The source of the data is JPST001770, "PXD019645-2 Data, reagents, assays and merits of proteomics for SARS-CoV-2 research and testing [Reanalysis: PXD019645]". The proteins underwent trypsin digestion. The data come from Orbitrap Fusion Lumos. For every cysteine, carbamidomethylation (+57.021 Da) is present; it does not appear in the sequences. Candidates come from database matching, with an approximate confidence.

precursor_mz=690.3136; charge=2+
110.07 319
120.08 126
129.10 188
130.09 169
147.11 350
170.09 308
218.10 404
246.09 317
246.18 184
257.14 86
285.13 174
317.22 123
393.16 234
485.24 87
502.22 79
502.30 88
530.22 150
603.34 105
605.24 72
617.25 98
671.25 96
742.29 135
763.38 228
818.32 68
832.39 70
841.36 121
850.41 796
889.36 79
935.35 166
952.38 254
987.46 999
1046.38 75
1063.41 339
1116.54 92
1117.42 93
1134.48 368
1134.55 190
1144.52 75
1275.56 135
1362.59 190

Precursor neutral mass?
It comes to 1378.613 Da, via (m/z − 1.00728) × 2.

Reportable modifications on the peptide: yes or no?
No, there is none to report.

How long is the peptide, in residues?
It contains 12 residues.

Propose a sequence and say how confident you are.
NMFHSCTGQAVK (confidence 0.99)

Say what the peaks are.
110.07 imm(H) | 120.08 imm(F) | 129.10 y1-H2O | 130.09 y1-NH3 | 147.11 y1 | 218.10 a2 | 246.09 b2 | 246.18 y2 | 257.14 internal-FH-CO | 285.13 internal-FH | 317.22 y3 | 393.16 b3 | 485.24 y9-H2O 2+ | 502.22 a4 | 502.30 y5 | 530.22 b4 | 603.34 y6 | 617.25 b5 | 763.38 y7 | 832.39 y8-H2O | 850.41 y8 | 935.35 b8 | 987.46 y9 | 1046.38 b9-NH3 | 1063.41 b9 | 1117.42 b10-NH3

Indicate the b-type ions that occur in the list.
b2, b3, b4, b5, b8 and b9.

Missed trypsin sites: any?
No missed cleavages.

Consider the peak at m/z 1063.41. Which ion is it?
The signal at m/z 1063.41 is annotated b9: the first 9 residues (NMFHSCTGQ), charge 1+.